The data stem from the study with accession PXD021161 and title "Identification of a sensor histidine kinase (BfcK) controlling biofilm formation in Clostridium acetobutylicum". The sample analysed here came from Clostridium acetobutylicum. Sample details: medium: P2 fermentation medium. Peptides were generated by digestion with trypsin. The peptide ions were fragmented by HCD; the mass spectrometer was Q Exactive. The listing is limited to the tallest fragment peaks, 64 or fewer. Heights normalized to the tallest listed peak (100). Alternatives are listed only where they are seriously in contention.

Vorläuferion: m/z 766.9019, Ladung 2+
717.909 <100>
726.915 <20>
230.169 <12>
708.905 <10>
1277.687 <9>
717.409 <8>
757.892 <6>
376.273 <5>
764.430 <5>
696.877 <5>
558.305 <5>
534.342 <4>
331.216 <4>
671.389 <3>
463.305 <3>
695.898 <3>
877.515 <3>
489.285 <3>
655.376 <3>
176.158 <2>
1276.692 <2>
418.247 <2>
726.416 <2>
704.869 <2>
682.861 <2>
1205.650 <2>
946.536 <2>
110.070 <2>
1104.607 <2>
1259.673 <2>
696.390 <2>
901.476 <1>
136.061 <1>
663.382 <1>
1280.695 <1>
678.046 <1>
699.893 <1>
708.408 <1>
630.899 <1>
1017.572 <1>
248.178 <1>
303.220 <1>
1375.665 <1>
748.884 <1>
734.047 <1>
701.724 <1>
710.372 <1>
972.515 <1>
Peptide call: [TMT6plex]-TSAS[Phospho]ITEASK[TMT6plex] (secure, 99%)
Modifications: a TMT 6/10/11-plex tag on the N-terminus, phosphorylation on S4 and a TMT 6/10/11-plex tag on K10
Chemical formula: C56[13C]8H112N13[15N]2O25P
Error: -0.5 ppm
Cleavages seen: 9 of 9
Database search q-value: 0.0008
Species: Clostridium acetobutylicum
Neutral mass: 1531.789 Da
Ions assigned:
whole tag: 230.169
a1: 303.220
b1: 331.216
y1: 376.273
b2: 418.247
y2: 463.305
b3: 489.285
y3: 534.342
b4-H3PO4: 558.305
y4: 663.382
b5-H3PO4: 671.389
precursor-H3PO4++: 717.909
precursor-H2O++: 757.892
y5: 764.430
y6: 877.515
b7-H3PO4: 901.476
y7-H3PO4: 946.536
b8-H3PO4: 972.515
y8-H3PO4: 1017.572
y9-H3PO4: 1104.607